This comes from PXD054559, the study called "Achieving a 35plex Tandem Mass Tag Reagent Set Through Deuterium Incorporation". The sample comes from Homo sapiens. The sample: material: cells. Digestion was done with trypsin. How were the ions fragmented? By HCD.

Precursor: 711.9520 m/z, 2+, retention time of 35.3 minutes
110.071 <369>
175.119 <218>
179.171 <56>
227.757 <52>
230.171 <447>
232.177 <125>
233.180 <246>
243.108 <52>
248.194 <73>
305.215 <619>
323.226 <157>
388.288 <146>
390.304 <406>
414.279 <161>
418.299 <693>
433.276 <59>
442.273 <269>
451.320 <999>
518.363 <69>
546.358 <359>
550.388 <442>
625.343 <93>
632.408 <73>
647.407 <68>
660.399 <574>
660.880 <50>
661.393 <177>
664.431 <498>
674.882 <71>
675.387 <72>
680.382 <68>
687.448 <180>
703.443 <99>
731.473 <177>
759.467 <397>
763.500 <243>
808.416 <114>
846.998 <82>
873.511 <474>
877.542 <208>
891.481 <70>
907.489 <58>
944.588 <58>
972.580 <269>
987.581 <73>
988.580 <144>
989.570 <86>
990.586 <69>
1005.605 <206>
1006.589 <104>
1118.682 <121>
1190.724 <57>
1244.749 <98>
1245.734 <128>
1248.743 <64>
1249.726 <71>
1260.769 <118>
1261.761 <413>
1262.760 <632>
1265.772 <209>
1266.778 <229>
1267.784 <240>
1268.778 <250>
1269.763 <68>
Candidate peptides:
* [TMTpro]-IQNVNVK[TMTpro] [0.99]
Theoretical neutral mass: 1421.8851 Da
Matched intensity: 53%
Bonds covered: 6 of 6
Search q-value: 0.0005
Organism: Homo sapiens
Order taken from the database: none
Fragment matches:
ion	m/z
y(1)	451.320
y(2)	550.388
y(3)	664.431
y(4)	763.500
y(5)	877.542
y(6)	1005.605
b(1)	418.299
b(2)	546.358
b(3)	660.399
b(4)	759.467
b(5)	873.511
b(6)	972.580
y(3)-NH3	647.407
y(6)-NH3	988.580
a(1)	390.304
a(2)	518.363
a(3)	632.408
a(4)	731.473
a(6)	944.588
precursor-NH3++	703.443
int QN	243.108
whole tag	305.215